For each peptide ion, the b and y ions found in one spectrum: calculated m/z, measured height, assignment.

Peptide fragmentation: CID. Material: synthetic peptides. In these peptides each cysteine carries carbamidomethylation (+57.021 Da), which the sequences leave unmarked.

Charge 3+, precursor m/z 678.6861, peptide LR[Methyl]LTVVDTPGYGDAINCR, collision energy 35
```text
562.277[999] <y4>
615.348[340] <b11++>
912.551[330] <b8>
805.362[310] <y7>
793.433[270] <b15++>
449.193[250] <y3>
736.891[210] <b14++>
456.779[100] <b8++>
748.341[90] <y6>
1122.500[90] <y10>
612.277[80] <y11++>
633.314[80] <y5>
643.859[70] <b12++>
701.372[70] <b13++>
1025.447[70] <y9>
850.454[60] <b16++>
484.716[50] <y8++>
335.150[40] <y2>
696.477[40] <b6>
811.504[40] <b7>
597.408[30] <b5>
669.791[30] <y12++>
930.470[30] <b17++>
968.425[30] <y8>
533.816[20] <b10++>
719.325[20] <y13++>
1066.625[20] <b10>
505.306[10] <b9++>
```

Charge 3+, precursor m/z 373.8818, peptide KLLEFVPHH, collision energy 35
```text
390.188[999] <y3>
631.381[659] <b5>
365.729[280] <b6++>
195.598[180] <y3++>
484.313[70] <b4>
730.450[70] <b6>
496.272[50] <y8++>
156.077[40] <y1>
355.270[40] <b3>
245.132[30] <y4++>
318.666[30] <y5++>
489.257[30] <y4>
316.194[20] <b5++>
293.136[10] <y2>
439.730[10] <y7++>
482.784[10] <b8++>
636.325[10] <y5>
```

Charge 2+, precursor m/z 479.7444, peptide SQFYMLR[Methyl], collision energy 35
```text
743.391[999] <y5>
216.098[370] <b2>
596.323[250] <y4>
363.166[150] <b3>
189.135[110] <y1>
433.259[110] <y3>
302.219[80] <y2>
770.354[60] <b6>
526.230[50] <b4>
657.270[40] <b5>
436.228[30] <y6++>
372.199[20] <y5++>
298.665[10] <y4++>
```

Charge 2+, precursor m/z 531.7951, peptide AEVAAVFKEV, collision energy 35
```text
945.504[999] <b9>
473.256[929] <b9++>
522.292[769] <y4>
816.461[669] <b8>
621.361[569] <y5>
688.366[480] <b7>
692.398[470] <y6>
763.435[460] <y7>
541.298[380] <b6>
442.230[350] <b5>
375.224[310] <y3>
862.503[290] <y8>
300.155[260] <b3>
201.087[220] <b2>
247.129[220] <y2>
371.193[180] <b4>
496.277[120] <y9++>
431.755[100] <y8++>
408.734[70] <b8++>
346.703[20] <y6++>
382.221[20] <y7++>
```

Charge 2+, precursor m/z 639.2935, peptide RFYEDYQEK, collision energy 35
```text
711.310[999] <b5>
567.277[719] <y4>
1002.432[390] <b7>
1131.474[330] <b8>
874.373[200] <b6>
596.283[150] <b4>
682.304[90] <y5>
276.155[80] <y2>
974.410[50] <y7>
1121.479[50] <y8>
467.240[30] <b3>
404.214[20] <y3>
437.690[10] <b6++>
566.241[10] <b8++>
811.347[10] <y6>
```

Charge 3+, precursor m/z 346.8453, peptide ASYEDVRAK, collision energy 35
```text
237.163[999] <y4++>
484.246[962] <y8++>
440.730[481] <y7++>
159.076[210] <b2>
566.209[185] <b5>
359.198[148] <y6++>
294.677[37] <y5++>
322.140[25] <b3>
588.346[25] <y5>
473.319[12] <y4>
```

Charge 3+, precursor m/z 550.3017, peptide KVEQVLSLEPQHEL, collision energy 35
```text
513.795[999] <b9++>
623.315[889] <y5>
312.161[240] <y5++>
752.357[230] <y6>
759.402[210] <b13++>
485.272[150] <b4>
697.424[120] <b6>
584.340[110] <b5>
1026.583[110] <b9>
533.282[100] <y9++>
526.262[90] <y4>
398.203[80] <y3>
449.274[80] <b8++>
476.740[80] <y8++>
626.351[80] <b11++>
784.456[80] <b7>
760.901[70] <y13++>
433.224[60] <y7++>
694.880[60] <b12++>
897.540[60] <b8>
952.473[60] <y8>
349.216[50] <b6++>
392.732[40] <b7++>
243.140[30] <b4++>
376.682[30] <y6++>
865.441[30] <y7>
357.213[20] <b3>
711.367[20] <y12++>
261.145[10] <y2>
562.322[10] <b10++>
```

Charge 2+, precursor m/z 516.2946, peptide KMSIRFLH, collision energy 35
```text
772.446[999] <y6>
876.512[919] <b7>
903.487[829] <y7>
452.247[689] <y7++>
156.077[290] <y1>
572.330[110] <y4>
685.414[100] <y5>
616.360[90] <b5>
438.760[80] <b7++>
416.229[70] <y3>
260.143[60] <b2>
386.727[60] <y6++>
763.428[50] <b6>
269.161[30] <y2>
460.259[30] <b4>
347.175[20] <b3>
382.218[20] <b6++>
343.211[10] <y5++>
```

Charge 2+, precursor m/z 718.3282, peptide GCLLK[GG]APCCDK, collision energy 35
```text
750.291[999] <y6>
679.254[919] <y5>
686.365[649] <b5>
757.403[529] <b6>
992.429[460] <y7>
331.143[200] <b3>
553.260[170] <y8++>
609.802[170] <y9++>
444.228[150] <b4>
689.817[150] <y10++>
1105.513[140] <y8>
218.059[80] <b2>
496.718[80] <y7++>
422.170[50] <y3>
582.201[50] <y4>
1014.486[50] <b8>
587.762[30] <b9++>
645.275[30] <b10++>
854.455[30] <b7>
1218.597[30] <y9>
1289.544[30] <b10>
262.140[20] <y2>
375.649[20] <y6++>
507.747[20] <b8++>
1174.517[20] <b9>
```

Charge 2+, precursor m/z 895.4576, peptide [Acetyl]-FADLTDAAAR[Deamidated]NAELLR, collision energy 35
```text
847.383[999] <b8>
715.410[819] <y6>
776.346[769] <b7>
1615.796[709] <b15>
943.532[629] <y8>
872.495[529] <y7>
1014.569[430] <y9>
918.420[420] <b9>
530.330[360] <y4>
401.287[340] <y3>
1260.585[320] <b12>
489.234[290] <b4>
590.282[270] <b5>
1502.712[270] <b14>
1389.628[260] <b13>
1200.633[220] <y11>
601.367[190] <y5>
1301.681[180] <y12>
288.203[140] <y2>
705.309[130] <b6>
1085.606[120] <y10>
376.150[110] <b3>
800.918[70] <y15++>
1189.548[70] <b11>
765.400[50] <y14++>
707.886[40] <y13++>
1075.505[40] <b10>
808.402[30] <b15++>
651.344[20] <y12++>
751.860[20] <b14++>
1414.765[20] <y13>
261.123[10] <b2>
```

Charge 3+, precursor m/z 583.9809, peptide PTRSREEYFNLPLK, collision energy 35
```text
802.415[999] <b13++>
697.347[929] <b11++>
640.805[400] <b10++>
698.367[170] <y11++>
745.873[160] <b12++>
357.250[130] <y3>
428.717[90] <b7++>
470.334[50] <y4>
510.249[50] <b8++>
731.445[50] <y6>
364.196[40] <b6++>
299.675[30] <b5++>
512.279[30] <y8++>
654.851[30] <y10++>
776.418[30] <y12++>
894.508[30] <y7>
260.197[20] <y2>
355.209[20] <b3>
598.342[20] <b5>
727.385[20] <b6>
442.241[10] <b4>
576.800[10] <y9++>
```

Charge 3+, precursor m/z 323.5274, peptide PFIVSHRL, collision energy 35
```text
306.185[999] <y5++>
436.261[856] <y7++>
362.727[642] <y6++>
512.294[408] <y4>
611.362[265] <y5>
213.135[255] <y3++>
425.262[245] <y3>
245.128[235] <b2>
358.213[194] <b3>
256.651[133] <y4++>
457.281[133] <b4>
288.203[122] <y2>
341.190[71] <b6++>
419.240[41] <b7++>
544.313[10] <b5>
```

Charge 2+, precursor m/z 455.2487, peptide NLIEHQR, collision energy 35
```text
682.363[999] <y5>
569.279[859] <y4>
341.218[639] <b3>
440.236[280] <y3>
228.134[270] <b2>
398.227[180] <y6++>
303.178[170] <y2>
607.320[100] <b5>
470.261[40] <b4>
735.378[40] <b6>
175.119[30] <y1>
304.164[30] <b5++>
285.143[10] <y4++>
```